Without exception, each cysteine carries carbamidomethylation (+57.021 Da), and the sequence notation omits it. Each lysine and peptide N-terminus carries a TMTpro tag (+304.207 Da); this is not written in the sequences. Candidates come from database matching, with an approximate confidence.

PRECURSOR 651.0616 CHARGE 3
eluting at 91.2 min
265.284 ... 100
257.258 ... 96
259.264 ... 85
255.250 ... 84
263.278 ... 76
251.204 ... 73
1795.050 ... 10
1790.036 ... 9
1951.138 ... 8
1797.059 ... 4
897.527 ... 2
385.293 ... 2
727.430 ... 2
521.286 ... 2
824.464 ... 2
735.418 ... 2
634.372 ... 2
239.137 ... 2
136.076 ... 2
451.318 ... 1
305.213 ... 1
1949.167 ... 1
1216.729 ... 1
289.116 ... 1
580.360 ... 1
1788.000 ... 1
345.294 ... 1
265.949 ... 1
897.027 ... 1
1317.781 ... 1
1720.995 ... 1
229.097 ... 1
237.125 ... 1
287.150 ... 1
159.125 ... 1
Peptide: SELTGKFEK (90%)
Modifications: only the fixed ones
Theoretical neutral mass: 1950.1608 Da
Precursor mass error: +1.1 ppm
Explained intensity: 2%
Backbone bonds with an ion: 6 of 8
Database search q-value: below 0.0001
Assignments:
265.284 ... 100 "none"
257.258 ... 96 "none"
259.264 ... 85 "none"
255.250 ... 84 "none"
263.278 ... 76 "none"
251.204 ... 73 "none"
1795.050 ... 10 "none"
1790.036 ... 9 "none"
1951.138 ... 8 "none"
1797.059 ... 4 "none"
897.527 ... 2 "none"
385.293 ... 2 "none"
727.430 ... 2 "y3"
521.286 ... 2 "b2"
824.464 ... 2 "none"
735.418 ... 2 "b4"
634.372 ... 2 "b3"
239.137 ... 2 "none"
136.076 ... 2 "none"
451.318 ... 1 "y1"
305.213 ... 1 "tag ion"
1949.167 ... 1 "none"
1216.729 ... 1 "none"
289.116 ... 1 "none"
580.360 ... 1 "y2"
1788.000 ... 1 "none"
345.294 ... 1 "none"
265.949 ... 1 "none"
897.027 ... 1 "none"
1317.781 ... 1 "none"
1720.995 ... 1 "none"
229.097 ... 1 "none"
237.125 ... 1 "none"
287.150 ... 1 "none"
159.125 ... 1 "none"

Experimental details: Biological source: Cricetulus griseus. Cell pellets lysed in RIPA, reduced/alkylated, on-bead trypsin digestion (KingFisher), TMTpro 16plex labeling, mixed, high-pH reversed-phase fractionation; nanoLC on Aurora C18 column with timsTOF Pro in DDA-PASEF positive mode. Experimental condition: run type: fraction series; strain: CHO-K1 GS; material: cells; extract: tryptic peptides, high pH reversed-phase fraction; fraction: fraction 3. Proteins were cut into peptides with trypsin. Spectrometer: timsTOF Pro.